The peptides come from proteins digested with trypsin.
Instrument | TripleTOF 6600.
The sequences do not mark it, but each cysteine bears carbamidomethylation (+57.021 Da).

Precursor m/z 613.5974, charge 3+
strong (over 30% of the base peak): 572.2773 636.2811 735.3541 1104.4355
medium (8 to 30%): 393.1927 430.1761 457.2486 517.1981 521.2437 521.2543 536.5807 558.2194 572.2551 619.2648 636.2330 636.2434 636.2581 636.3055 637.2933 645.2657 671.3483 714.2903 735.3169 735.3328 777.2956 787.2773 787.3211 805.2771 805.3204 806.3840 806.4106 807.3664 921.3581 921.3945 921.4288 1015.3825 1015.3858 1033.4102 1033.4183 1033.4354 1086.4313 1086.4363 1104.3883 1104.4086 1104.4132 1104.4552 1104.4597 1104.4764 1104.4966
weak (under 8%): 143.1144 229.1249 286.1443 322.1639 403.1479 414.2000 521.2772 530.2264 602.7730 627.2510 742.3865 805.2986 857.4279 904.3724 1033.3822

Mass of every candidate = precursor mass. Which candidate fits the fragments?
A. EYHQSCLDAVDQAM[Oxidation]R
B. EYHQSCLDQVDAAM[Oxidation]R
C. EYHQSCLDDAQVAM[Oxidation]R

Best fit: A
Matches (b and y ions) = 13 for A, 9 for B and 9 for C.

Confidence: 99%
Peak labels: 393.1927 -> y3; 403.1479 -> b6(2+); 414.2000 -> int. AVDQ; 430.1761 -> b3; 517.1981 -> b8(2+); 521.2543 -> y4; 572.2773 -> y5-64; 627.2510 -> b5-18; 636.2811 -> y5; 645.2657 -> b5; 671.3483 -> y6-64; 735.3541 -> y6; 742.3865 -> y7-64; 787.2773 -> b6-18; 805.2986 -> b6; 806.3840 -> y7; 904.3724 -> y8-17; 921.3945 -> y8; 1015.3858 -> b8-18; 1033.4102 -> b8; 1086.4313 -> b9-18; 1104.4355 -> b9